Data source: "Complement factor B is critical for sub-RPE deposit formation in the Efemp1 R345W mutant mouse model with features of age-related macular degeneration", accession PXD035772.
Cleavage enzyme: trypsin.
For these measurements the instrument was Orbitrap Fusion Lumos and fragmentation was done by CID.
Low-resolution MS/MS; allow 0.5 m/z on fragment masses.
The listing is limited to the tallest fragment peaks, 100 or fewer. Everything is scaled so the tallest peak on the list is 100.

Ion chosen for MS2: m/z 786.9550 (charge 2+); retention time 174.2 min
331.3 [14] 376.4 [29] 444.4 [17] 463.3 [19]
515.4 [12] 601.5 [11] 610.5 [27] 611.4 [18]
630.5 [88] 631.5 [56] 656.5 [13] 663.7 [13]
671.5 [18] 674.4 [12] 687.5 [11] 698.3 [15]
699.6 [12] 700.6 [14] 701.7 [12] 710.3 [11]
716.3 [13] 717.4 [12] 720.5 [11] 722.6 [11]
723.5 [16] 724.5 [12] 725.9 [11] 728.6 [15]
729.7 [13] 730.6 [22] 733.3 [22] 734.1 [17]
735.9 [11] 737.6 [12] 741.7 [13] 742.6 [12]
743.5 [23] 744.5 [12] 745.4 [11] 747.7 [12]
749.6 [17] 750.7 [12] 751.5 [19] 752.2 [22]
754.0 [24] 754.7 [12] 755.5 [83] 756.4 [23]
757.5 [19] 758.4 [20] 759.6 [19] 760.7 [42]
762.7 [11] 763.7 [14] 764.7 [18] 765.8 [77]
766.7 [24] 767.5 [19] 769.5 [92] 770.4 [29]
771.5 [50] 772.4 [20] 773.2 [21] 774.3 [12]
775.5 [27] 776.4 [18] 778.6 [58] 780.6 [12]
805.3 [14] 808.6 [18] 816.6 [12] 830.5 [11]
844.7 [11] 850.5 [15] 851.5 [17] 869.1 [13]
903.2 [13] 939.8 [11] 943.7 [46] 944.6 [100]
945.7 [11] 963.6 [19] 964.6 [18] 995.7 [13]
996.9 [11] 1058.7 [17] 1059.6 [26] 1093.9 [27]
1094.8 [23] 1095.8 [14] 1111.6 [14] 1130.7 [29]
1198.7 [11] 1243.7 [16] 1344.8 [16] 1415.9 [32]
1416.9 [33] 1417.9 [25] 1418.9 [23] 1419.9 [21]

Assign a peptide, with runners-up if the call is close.
[TMT6plex]-TLADYGIFSK[TMT6plex]
Reliability: 99%
Alternatives: none close

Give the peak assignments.
b4 630.5 | y6 943.7 | y1 376.4 | b5-18 775.5 | y3 610.5 | b7 963.6 | y2 463.3 | b2 444.4 | y7 1058.7 | y4 723.5 | b6 850.5 | b1 331.3 | y5 780.6 | b3 515.4

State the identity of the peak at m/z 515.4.
Identity of m/z 515.4: b3 - the first 3 residues (TLA), charge 1+.

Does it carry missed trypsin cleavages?
No, none.

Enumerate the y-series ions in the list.
y1, y2, y3, y4, y5, y6 and y7.